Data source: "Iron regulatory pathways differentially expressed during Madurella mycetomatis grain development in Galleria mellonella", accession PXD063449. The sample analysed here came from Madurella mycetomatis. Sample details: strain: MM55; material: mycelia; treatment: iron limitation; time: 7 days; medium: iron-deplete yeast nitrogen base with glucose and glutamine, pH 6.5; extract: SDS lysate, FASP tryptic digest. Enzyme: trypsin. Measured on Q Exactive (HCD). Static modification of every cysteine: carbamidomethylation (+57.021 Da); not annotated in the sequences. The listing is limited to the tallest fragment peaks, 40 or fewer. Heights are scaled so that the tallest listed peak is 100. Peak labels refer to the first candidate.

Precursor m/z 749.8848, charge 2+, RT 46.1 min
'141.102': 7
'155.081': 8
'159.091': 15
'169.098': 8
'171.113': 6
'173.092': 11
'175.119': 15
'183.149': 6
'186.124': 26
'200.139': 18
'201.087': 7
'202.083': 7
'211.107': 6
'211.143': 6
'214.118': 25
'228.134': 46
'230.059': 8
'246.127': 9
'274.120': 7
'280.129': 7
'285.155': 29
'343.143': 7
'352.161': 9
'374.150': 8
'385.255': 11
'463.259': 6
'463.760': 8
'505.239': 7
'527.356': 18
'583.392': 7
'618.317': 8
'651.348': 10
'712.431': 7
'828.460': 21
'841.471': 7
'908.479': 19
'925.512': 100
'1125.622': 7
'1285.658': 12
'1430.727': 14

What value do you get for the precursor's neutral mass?
Neutral mass: 1497.755 Da; formula: (m/z − 1.00728) × 2.

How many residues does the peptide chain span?
It has 13 residues.

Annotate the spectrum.
y1 +R at 175.119 | y4 +NSE at 505.239 | y5 +I at 618.317 | y7 +PI at 828.460 | y8 +P at 925.512 | y8(2+) at 463.259 | y10 +SL at 1125.622 | y11 +C at 1285.658 | b2 +NV at 214.118 | b3 +C at 374.150 | y8-NH3 at 908.479 | a2 at 186.124 | internal-LP-CO at 183.149 | internal-IN-CO at 200.139 | internal-NS at 202.083 | internal-LP at 211.143 | internal-IN at 228.134

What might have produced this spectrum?
NVCSLPPIINSER, secure, 99%

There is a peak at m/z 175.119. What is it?
The peak at m/z 175.119 is y1: the last residue (R), charge 1+.

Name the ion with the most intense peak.
The annotation at m/z 925.512 is y8, which stands for the last 8 residues (PPIINSER), charge 1+.

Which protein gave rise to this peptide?
phenylalanine--tRNA ligase (MMYC01_205597, A0A175VYR4), residues 220 to 232.

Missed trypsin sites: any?
None.